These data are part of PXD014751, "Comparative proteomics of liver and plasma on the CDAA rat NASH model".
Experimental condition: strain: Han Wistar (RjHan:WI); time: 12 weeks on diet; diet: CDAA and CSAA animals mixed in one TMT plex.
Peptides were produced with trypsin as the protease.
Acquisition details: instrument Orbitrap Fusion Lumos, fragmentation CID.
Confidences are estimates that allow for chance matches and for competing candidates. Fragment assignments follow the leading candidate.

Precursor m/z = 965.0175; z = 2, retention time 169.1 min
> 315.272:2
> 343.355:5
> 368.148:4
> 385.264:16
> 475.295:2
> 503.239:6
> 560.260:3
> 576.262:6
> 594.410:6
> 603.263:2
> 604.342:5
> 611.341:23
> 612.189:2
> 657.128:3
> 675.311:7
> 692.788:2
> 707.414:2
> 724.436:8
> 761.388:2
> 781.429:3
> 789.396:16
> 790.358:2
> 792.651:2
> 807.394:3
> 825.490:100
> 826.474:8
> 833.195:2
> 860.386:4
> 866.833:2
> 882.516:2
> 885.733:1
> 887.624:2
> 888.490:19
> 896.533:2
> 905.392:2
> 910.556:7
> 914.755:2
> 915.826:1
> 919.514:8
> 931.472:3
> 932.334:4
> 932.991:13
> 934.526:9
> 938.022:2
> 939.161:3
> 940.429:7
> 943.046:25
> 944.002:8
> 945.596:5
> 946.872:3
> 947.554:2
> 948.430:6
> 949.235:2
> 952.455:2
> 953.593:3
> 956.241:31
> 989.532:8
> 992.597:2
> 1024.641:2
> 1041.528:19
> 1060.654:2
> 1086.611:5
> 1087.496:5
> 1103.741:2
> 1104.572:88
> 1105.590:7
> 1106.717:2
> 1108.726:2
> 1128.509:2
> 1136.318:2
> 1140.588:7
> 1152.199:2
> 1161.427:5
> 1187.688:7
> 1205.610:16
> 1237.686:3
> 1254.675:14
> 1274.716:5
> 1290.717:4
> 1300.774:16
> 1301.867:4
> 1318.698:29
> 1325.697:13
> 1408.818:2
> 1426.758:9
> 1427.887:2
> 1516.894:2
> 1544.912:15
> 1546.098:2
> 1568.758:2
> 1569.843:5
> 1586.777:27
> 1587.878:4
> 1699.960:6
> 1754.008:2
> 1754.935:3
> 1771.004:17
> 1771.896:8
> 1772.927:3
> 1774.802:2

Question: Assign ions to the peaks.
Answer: y3 (385.264); y5 (611.341); y6 (724.436); y7 (825.490); y9 (1041.528); y10 (1140.588); y11 (1254.675); y12 (1325.697); y13 (1426.758); y14 (1586.777); b3 (604.342); b5 (789.396); b6 (888.490); b7 (989.532); b8 (1104.572); b9 (1205.610); b10 (1318.698); b14 (1754.935); y6-17 (707.414); y11-17 (1237.686); y14-18 (1568.758); b8-17 (1087.496); a2 (475.295); b8+i (1105.590)

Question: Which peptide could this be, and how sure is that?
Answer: [+229.1629]-IC[+57.0215]TANVTDTIPEPLR (high, 99%)

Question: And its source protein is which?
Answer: Lon protease homolog, mitochondrial (Lonp1, Q924S5), residues 626 to 640.